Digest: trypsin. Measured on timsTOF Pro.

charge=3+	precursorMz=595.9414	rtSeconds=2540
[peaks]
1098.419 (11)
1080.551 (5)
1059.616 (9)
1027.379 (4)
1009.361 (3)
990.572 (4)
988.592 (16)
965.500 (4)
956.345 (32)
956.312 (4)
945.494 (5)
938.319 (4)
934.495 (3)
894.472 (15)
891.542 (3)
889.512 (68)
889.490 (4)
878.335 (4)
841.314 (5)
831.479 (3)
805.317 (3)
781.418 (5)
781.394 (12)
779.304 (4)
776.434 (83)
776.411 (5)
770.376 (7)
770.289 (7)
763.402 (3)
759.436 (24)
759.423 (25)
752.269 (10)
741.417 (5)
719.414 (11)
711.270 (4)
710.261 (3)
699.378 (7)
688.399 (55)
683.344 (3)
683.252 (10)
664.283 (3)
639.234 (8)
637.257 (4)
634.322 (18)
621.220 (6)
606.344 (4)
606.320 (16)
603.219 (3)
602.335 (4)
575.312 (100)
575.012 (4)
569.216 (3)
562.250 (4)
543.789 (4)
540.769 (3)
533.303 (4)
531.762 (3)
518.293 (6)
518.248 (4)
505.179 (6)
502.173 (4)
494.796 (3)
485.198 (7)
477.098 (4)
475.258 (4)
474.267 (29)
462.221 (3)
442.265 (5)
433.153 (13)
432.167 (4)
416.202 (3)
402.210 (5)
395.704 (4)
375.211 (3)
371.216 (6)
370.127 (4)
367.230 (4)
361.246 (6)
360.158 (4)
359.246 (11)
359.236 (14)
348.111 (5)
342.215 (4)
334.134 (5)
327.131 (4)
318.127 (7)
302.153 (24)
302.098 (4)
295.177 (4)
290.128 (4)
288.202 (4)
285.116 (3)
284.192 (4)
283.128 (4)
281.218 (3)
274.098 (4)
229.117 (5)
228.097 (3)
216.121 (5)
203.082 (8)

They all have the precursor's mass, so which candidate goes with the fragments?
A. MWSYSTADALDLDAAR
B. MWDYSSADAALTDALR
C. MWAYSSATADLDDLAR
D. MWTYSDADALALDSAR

B
Series b and y, matched ions: 1 for A, 15 for B, 3 for C and 1 for D.

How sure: near certain, 99%
Ions assigned: 288.202 y2 | 290.128 a2 | 318.127 b2 | 342.215 y3-NH3 | 359.236 y3 | 371.216 y7-H2O++ | 433.153 b3 | 474.267 y4 | 575.312 y5 | 683.252 b5 | 688.399 y6 | 741.417 y7-H2O | 752.269 b6-H2O | 759.436 y7 | 770.289 b6 | 841.314 b7 | 945.494 y9 | 956.345 b8 | 1009.361 b9-H2O | 1027.379 b9 | 1098.419 b10
Probable second peptide in the scan: MAVLGLMNTLK, charge 2, m/z 595.84; its peaks: 302.153 b3 | 361.246 y3 | 719.414 y6 | 776.434 y7 | 889.512 y8 | 1059.616 y10